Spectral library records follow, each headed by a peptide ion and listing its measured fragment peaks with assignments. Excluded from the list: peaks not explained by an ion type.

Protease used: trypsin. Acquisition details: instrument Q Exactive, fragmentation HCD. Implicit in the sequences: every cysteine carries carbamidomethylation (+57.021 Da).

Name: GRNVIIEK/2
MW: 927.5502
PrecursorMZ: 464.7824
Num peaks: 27
72.08 10 imm V
84.04 7 imm E-H2O
84.08 54 imm K-NH3
86.10 100 imm L/I
87.06 4 imm N
101.11 4 imm K
102.06 32 imm E
129.10 65 y1-H2O
130.09 44 y1-NH3
147.11 57 y1
197.10 6 b2-NH3
214.13 3 b2
258.14 42 y2-H2O
270.67 4 b5 2+
276.16 18 y2
311.15 3 b3-NH3
328.17 8 b3
389.24 7 y3
399.25 12 a4
410.21 8 b4-NH3
427.24 44 b4
512.33 21 a5
540.33 83 b5
625.41 38 a6
653.41 42 b6
754.46 18 a7
782.45 20 b7
Confidence: confident

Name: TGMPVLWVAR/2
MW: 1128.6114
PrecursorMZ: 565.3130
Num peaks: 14
86.10 53 imm L/I
104.05 100 imm M
112.09 5 imm R-NH3
159.08 17 b2
159.09 7 imm W
169.13 47 internal-PV-CO
175.12 22 y1
197.13 29 internal-PV
310.21 13 internal-PVL
345.23 6 y3
531.30 33 y4
644.39 46 y5
743.46 21 y6
840.51 76 y7
Confidence: confident

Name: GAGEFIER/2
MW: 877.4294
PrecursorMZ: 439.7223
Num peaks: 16
84.04 28 imm E-H2O
86.10 100 imm L/I
101.07 73 a2
102.06 16 imm E
112.09 14 imm R-NH3
120.08 78 imm F
129.07 46 b2
158.09 10 a3
175.12 64 y1
186.09 11 b3
287.13 10 y2-NH3
304.16 15 y2
417.25 23 y3
564.32 44 y4
733.35 7 y6-NH3
750.38 25 y6
Confidence: confident

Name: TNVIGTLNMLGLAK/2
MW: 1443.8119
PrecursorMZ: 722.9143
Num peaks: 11
129.10 17 y1-H2O
130.09 9 y1-NH3
147.11 7 y1
216.10 100 b2
218.15 14 y2
315.17 35 b3
329.18 8 internal-TLN
388.25 10 y4
746.43 12 y7
1017.57 25 y10
1130.66 12 y11
Confidence: confident

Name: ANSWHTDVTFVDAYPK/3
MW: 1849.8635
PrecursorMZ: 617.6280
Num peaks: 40
129.10 34 y1-H2O
130.09 8 y1-NH3
136.08 31 imm Y
147.11 18 y1
158.09 5 a2
159.09 7 imm W
169.06 11 b2-NH3
186.09 13 b2
215.10 6 internal-DV
221.13 17 internal-TF-CO
226.15 23 y2-H2O
239.11 7 internal-HT
244.17 100 y2
246.13 6 internal-SW-CO
249.12 7 internal-TF
274.12 4 internal-SW
286.14 9 internal-VDA
324.15 6 internal-WH
350.14 5 internal-DAY
354.14 11 internal-HTD
362.17 9 internal-FVD
407.23 10 y3
411.18 5 internal-SWH
453.21 5 internal-HTDV
478.27 16 y4
540.22 4 internal-WHTD
568.27 6 a5
593.29 31 y5
596.26 9 b5
692.36 23 y6
697.31 5 b6
794.32 6 b7-H2O
795.31 9 b7-NH3
812.33 18 b7
839.43 12 y7
883.40 5 a8
894.37 5 b8-NH3
911.40 8 b8
994.43 15 b9-H2O
1012.45 5 b9
Confidence: confident

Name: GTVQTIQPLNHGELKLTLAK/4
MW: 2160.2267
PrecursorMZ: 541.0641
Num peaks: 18
159.08 36 b2
201.12 32 y2-NH3
218.15 62 y2
240.13 56 b3-H2O
325.19 43 internal-PLN
329.18 17 internal-TVQ
331.24 31 y3
343.20 19 internal-QTI
432.28 26 y4
545.37 27 y5
555.34 28 y10 2+
612.36 45 y11 2+
668.91 15 y12 2+
708.92 22 y13-NH3 2+
717.43 100 y13 2+
772.95 41 y14-NH3 2+
972.61 40 y9
1109.67 31 y10
Confidence: confident